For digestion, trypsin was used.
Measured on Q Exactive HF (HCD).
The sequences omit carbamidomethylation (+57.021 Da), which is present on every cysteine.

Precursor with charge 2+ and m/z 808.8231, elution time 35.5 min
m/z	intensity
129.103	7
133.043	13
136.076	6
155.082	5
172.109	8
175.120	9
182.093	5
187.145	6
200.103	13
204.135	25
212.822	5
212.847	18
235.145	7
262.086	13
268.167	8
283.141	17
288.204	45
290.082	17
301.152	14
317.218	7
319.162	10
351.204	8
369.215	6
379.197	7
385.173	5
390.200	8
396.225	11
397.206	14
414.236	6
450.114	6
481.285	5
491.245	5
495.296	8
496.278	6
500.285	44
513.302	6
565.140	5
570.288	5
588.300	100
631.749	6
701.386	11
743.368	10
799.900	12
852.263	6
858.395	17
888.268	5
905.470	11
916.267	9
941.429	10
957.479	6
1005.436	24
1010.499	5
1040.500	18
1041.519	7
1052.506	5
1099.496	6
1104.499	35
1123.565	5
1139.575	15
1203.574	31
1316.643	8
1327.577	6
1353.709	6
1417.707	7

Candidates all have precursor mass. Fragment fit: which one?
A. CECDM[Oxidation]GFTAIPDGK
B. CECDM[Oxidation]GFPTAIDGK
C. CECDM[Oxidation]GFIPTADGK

C fits best.

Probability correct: 99%
Marked peaks:
129.103  y1-H2O
133.043  a1
204.135  y2
262.086  a2
290.082  b2
301.152  y3-H2O
319.162  y3
385.173  int. PTAD
390.200  y4
450.114  b3
491.245  y5
565.140  b4
570.288  y6-H2O
588.300  y6
701.386  y7
852.263  b7-CH4SO
888.268  a7
905.470  y9
916.267  b7
1052.506  y10
1327.577  y12
Probably mixed in: QATIVVM[Oxidation]DQDPDIR, 2+, precursor 808.90. Ions: y1 175.120, b2 200.103, y2 288.204, b4 414.236, y4 500.285, b5 513.302, y6 743.368, y7 858.395, y8 1005.436, y9 1104.499, y10 1203.574, y12 1417.707